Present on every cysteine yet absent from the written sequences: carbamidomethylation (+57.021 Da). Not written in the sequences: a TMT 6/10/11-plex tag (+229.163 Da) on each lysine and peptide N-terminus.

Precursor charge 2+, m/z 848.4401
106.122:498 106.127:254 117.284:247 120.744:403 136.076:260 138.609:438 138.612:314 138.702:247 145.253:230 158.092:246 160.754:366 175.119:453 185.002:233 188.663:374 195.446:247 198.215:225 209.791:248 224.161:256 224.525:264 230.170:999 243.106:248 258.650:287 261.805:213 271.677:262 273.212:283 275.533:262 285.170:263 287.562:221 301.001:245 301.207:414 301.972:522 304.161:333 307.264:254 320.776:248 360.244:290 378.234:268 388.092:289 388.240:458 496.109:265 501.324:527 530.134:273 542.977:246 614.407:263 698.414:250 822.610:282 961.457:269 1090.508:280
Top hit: ASLLTQEQYEER
Estimated confidence: 99%
PTMs: only the fixed ones
Monoisotopic mass: 1694.8678 Da
Matched intensity: 31%
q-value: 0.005
Protein match: Protein Abitram (abitram, Q9VFR1)
Location: 176-187
Protein's organism: Drosophila melanogaster
Measured neutral mass: 1694.866 Da
Peak assignments: imm(Y) 136.076; y1-NH3 158.092; y1 175.119; tag ion 230.170; a1 273.212; b1 301.207; y2 304.161; a2 360.244; b2 388.240; b3 501.324; b4 614.407

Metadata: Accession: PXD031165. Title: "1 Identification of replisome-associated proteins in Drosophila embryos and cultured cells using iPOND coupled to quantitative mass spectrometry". The sample was obtained from Drosophila melanogaster. Conditions of this sample: material: whole embryos; time: 3-5 h after egg laying (post-MZT); extract: iPOND streptavidin pull-down of EdU-labelled nascent chromatin; multiplexed conditions: EdU pulse and thymidine chase replicates. The digestion used trypsin. Fragmented using HCD.